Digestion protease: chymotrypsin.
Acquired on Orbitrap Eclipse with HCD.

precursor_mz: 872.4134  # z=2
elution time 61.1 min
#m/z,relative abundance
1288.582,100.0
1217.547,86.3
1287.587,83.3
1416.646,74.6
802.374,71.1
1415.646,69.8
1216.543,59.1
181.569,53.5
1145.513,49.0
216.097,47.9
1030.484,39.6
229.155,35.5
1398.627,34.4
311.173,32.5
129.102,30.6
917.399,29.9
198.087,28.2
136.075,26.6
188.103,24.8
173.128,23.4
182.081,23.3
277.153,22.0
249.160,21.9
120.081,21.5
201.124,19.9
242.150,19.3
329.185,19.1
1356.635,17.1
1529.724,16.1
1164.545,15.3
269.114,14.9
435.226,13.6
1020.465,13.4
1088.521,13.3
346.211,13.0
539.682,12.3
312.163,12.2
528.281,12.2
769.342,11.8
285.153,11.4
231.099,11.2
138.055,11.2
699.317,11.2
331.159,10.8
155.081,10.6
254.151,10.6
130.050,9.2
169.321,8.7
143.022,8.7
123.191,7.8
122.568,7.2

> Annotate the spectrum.
120.081: Imm-F
136.075: Imm-Y
182.081: y1
188.103: a2
198.087: b2-H2O
216.097: b2
242.150: int. IQ
311.173: b3-H2O
329.185: b3
528.281: b5
699.317: y12-H2O(2+)
802.374: y6
917.399: y7
1030.484: y8
1145.513: y9
1216.543: y10
1217.547: y10 isotope
1287.587: y11
1288.582: y11 isotope
1415.646: y12
1416.646: y12 isotope

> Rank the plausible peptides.
* NTIQAADIDTRSEFY: 0.99

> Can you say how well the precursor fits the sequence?
Error +0.6 ppm vs. calculated m/z 872.4128.

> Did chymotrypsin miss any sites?
Missed after F14; count 1.

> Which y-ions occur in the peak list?
y1, y6, y7, y8, y9, y10, y11 and y12.

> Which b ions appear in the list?
b2, b3 and b5.